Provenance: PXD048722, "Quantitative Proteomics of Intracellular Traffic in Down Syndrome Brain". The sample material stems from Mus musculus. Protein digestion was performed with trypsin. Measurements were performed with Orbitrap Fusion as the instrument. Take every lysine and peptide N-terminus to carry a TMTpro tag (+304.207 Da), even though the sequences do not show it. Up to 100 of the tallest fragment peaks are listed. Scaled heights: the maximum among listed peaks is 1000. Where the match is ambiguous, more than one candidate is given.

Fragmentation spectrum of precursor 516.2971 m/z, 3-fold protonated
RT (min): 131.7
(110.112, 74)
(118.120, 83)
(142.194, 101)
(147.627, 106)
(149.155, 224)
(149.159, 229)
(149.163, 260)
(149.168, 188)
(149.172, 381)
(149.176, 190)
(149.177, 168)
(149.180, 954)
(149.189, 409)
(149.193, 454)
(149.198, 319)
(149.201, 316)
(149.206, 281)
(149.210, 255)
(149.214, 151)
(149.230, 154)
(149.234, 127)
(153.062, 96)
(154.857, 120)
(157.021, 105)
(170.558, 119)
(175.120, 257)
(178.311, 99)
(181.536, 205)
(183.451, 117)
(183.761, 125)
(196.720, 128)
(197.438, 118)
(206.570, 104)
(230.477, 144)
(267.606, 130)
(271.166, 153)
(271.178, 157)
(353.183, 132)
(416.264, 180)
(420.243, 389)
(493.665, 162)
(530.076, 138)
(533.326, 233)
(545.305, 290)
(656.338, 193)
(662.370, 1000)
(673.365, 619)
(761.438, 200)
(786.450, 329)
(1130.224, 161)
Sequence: DIEVLQEQIR
Certainty: 99%
PTMs: only the fixed ones
Molecular formula: C61[13C]7H116N16[15N]2O22
Theoretical neutral mass: 1545.8687 Da
Intensity explained: 33%
Protein match: Protein FAM81A (Fam81a, Q3UXZ6)
Residues: 93-102
Organism: Mus musculus
Marked peaks: y(1) 175.120, y(3) 416.264, y(4) 545.305, y(5) 673.365, y(6) 786.450, b(1) 420.243, b(2) 533.326, b(3) 662.370, b(4) 761.438, y(2)-NH3 271.178, y(5)-NH3 656.338